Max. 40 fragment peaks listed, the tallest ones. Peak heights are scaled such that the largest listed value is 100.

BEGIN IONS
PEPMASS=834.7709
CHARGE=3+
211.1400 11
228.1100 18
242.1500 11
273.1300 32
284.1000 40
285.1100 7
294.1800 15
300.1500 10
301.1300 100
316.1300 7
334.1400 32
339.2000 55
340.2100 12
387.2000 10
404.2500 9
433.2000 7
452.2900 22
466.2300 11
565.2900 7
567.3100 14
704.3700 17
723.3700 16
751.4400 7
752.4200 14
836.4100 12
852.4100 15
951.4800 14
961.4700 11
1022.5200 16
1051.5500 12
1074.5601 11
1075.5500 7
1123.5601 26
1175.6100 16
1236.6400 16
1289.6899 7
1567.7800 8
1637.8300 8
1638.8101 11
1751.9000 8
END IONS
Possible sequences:
1) YHPIQILADYLTLQEHYGSLK	99%
PTMs: none | Formula: C117H176N28O33 | Calculated mass: 2501.2955 Da | Mass error: -1.8 ppm | Bonds covered: 10 of 20 | Protein match: Ornithine transcarbamylase, mitochondrial (Otc, P00481) | Residues: 167-187 | Measured neutral mass: 2501.291 Da | Specificity: one end was not made by the enzyme | Residues the ladder does not order: Y1-H2, P3-I6, A8-D9, Y10-L11, Q14-E15, G18-K21
Marked peaks:
| m/z | ion |
|---|---|
| 273.1300 | a2 |
| 301.1300 | b2 |
| 339.2000 | internal-PIQ |
| 404.2500 | y4 |
| 452.2900 | internal-PIQI |
| 567.3100 | y5 |
| 704.3700 | y6 |
| 752.4200 | b6 |
| 961.4700 | y8 |
| 1051.5500 | b9 |
| 1074.5601 | y9 |
| 1175.6100 | y10 |
| 1637.8300 | y14 |

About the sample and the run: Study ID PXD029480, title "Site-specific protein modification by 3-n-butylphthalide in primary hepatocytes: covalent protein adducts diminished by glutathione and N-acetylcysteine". Biological source: Rattus norvegicus. For digestion, trypsin was used. Instrument: Q Exactive HF-X.